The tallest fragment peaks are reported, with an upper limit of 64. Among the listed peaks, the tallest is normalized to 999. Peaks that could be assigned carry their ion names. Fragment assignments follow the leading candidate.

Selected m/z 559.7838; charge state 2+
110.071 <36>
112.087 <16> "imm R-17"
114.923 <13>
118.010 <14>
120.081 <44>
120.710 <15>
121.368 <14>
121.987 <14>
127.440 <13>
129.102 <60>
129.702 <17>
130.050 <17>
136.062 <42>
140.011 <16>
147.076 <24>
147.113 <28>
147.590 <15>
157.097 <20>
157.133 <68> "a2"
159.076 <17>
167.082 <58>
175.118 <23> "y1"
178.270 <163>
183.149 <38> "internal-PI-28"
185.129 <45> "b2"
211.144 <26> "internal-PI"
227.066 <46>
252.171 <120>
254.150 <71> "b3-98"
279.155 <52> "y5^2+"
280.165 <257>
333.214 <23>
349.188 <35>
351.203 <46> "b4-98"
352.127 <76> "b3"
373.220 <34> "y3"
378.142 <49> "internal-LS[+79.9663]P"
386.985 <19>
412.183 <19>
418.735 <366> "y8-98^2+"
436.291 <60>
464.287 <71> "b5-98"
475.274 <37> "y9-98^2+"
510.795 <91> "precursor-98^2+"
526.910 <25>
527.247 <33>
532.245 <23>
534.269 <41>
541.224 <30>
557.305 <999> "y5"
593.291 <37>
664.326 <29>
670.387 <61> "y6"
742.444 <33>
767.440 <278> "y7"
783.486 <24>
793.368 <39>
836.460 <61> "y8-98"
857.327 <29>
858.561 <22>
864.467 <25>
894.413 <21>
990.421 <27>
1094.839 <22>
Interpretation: ALS[+79.9663]PIPSPTR, probability 99%
Formula: C46H80N13O17P
Calculated monoisotopic mass: 1117.5533 Da
Precursor error: -0.2 ppm
Matched intensity: 60%
Neutral mass: 1117.553 Da
Order not shown by the fragments: A1-L2, P6-S7, P8-T9

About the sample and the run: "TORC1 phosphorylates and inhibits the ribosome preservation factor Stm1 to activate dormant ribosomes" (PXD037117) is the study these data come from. The study's record names Saccharomyces cerevisiae and Homo sapiens. Conditions of this sample: extract: phosphopeptides (Fe(III)-IMAC enrichment). Instrument of acquisition: Orbitrap Fusion Lumos.